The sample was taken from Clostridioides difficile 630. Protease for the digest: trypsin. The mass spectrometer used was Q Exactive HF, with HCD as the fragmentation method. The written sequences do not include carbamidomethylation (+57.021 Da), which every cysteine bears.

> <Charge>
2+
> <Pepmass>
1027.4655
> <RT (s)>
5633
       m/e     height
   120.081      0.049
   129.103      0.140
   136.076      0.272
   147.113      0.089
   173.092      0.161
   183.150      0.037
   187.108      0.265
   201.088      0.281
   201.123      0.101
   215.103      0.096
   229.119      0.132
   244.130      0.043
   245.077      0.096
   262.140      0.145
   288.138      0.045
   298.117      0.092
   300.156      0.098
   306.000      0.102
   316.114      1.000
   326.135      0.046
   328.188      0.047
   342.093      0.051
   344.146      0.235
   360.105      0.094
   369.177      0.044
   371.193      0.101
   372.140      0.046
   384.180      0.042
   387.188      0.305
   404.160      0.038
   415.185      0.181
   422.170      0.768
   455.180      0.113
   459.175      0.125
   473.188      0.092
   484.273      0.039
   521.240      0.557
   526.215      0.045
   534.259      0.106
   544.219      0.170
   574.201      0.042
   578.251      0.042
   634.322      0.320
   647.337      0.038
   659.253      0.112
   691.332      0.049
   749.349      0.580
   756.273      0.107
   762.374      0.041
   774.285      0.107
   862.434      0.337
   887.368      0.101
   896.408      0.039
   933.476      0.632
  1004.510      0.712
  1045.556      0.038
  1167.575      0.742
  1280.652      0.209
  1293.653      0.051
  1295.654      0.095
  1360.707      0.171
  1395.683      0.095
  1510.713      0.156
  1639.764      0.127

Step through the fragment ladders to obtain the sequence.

With a charge of 2+, the precursor at m/z 1027.4655 amounts to 2052.916 Da as a neutral molecule.

y series, C-terminal end first, starting from the mass of water plus a proton (19.018):
y1 147.113: +128.095 = K
y2 262.140: +115.027 = D
y3 422.170: +160.030 = C(+57.02)
y4 521.240: +99.070 = V
y5 634.322: +113.082 = L/I
y6 749.349: +115.027 = D
y7 862.434: +113.085 = L/I
y8 933.476: +71.042 = A
y9 1004.510: +71.034 = A
y10 1167.575: +163.065 = Y
y11 1280.652: +113.077 = L/I
y12 1395.683: +115.031 = D
y13 1510.713: +115.030 = D
y14 1639.764: +129.051 = E
Whole peptide (MH+) minus the last y ion: 414.16 = a gap of unknown composition

With a proton (1.007) as the starting point, the b ladder from the N-terminus reads:
b2 201.088: +200.081 = a gap that could be A + E
b3 316.114: +115.026 = D
b4 415.185: +99.071 = V
b5 544.219: +129.034 = E
b6 659.253: +115.034 = D
b7 774.285: +115.032 = D
b8 887.368: +113.083 = L/I

Combined: [200.081 Da]DVEDDLYAALDLVCDK. These steps give only the mass of each gap. L = Leu or Ile.

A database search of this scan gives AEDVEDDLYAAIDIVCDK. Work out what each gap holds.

AE weighs 200.080, for the gap of 200.081.
Its calculated mass is 2052.920 Da, and the precursor gives 2052.916.

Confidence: very strong, 99%
Annotation: 129.103 y1-H2O, 136.076 Imm-Y, 147.113 y1, 173.092 a2, 187.108 internal DV-CO, 201.088 b2, 201.123 internal VE-CO, 215.103 internal DV, 229.119 internal VE, 244.130 y2-H2O, 245.077 internal ED, 262.140 y2, 300.156 internal AID, 316.114 b3, 326.135 internal EDV-H2O, 328.188 internal DIV, 342.093 internal EDD-H2O, 344.146 internal EDV, 360.105 internal EDD, 371.193 internal AAID, 387.188 a4, 404.160 y3-H2O, 415.185 b4, 422.170 y3, 459.175 internal DVED, 473.188 internal EDVE, 521.240 y4, 526.215 b5-H2O, 544.219 b5, 634.322 y5, 659.253 b6, 749.349 y6, 756.273 b7-H2O, 774.285 b7, 862.434 y7, 887.368 b8, 933.476 y8, 1004.510 y9, 1167.575 y10, 1280.652 y11, 1395.683 y12, 1510.713 y13, 1639.764 y14